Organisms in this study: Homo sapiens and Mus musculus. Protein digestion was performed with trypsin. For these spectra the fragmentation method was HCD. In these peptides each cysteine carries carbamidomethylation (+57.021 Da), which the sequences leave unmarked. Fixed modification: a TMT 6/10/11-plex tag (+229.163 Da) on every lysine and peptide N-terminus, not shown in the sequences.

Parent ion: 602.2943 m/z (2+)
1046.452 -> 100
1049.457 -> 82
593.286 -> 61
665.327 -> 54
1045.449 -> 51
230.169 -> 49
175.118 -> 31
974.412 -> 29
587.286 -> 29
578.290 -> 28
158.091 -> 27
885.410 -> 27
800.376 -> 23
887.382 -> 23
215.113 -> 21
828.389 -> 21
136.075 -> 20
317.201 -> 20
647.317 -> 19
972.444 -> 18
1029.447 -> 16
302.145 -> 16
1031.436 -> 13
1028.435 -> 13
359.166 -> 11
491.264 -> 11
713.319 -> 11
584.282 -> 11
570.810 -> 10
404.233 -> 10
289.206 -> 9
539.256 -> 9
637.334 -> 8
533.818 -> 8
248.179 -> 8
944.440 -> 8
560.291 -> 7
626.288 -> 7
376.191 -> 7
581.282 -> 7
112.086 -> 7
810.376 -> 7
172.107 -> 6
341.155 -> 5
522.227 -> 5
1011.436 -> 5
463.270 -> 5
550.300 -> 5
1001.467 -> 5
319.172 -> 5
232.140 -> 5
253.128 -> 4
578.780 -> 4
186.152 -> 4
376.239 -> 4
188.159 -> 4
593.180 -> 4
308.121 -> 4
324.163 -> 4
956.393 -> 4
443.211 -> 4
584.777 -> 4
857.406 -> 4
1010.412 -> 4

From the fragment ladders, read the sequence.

Given a precursor m/z of 602.2943 and a charge of 2+, the neutral mass equals 1202.574 Da.

y ladder as read from the C-terminus, with water plus a proton (19.018) as the base:
y1 175.118: +156.100 = R
y2 232.140: +57.022 = G
y3 319.172: +87.032 = S
y4 376.191: +57.019 = G
y5 539.256: +163.065 = Y
y6 626.288: +87.032 = S
y7 713.319: +87.031 = S
y9 887.382: +174.063 = a gap consistent with S + S
From the end of the y ladder to the whole peptide (MH+): 316.20 = S with the terminal +229.16

b-ion series, N-terminus onward, starting at 1.007 (a proton):
b1 317.201: +316.194 = S with the terminal +229.16
b2 404.233: +87.032 = S
b3 491.264: +87.031 = S
b4 578.290: +87.026 = S
b5 665.327: +87.037 = S
b6 828.389: +163.062 = Y
b7 885.410: +57.021 = G
b8 972.444: +87.034 = S
The last b ion falls 213.13 short of MH+ minus water, which corresponds to a gap, perhaps G + R, or N + V

The match is SSSSSYGSGR (calculated mass 1202.573 Da).

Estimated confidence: almost certain, 99%
Peak annotations:
y1: 175.118
y2: 232.140
y3: 319.172
y4: 376.191
y5: 539.256
y6: 626.288
y7: 713.319
y9: 887.382
b1: 317.201
b2: 404.233
b3: 491.264
b4: 578.290
b5: 665.327
b6: 828.389
b7: 885.410
b8: 972.444
y1-NH3: 158.091
y2-NH3: 215.113
y3-NH3: 302.145
y4-NH3: 359.166
y5-NH3: 522.227
b4-H2O: 560.291
b5-H2O: 647.317
b6-H2O: 810.376
a1: 289.206
a2: 376.239
a3: 463.270
a4: 550.300
a5: 637.334
precursor-H2O²⁺: 593.286
internal SYG: 308.121
immonium R-NH3: 112.086
immonium Y: 136.075
tag ion: 230.169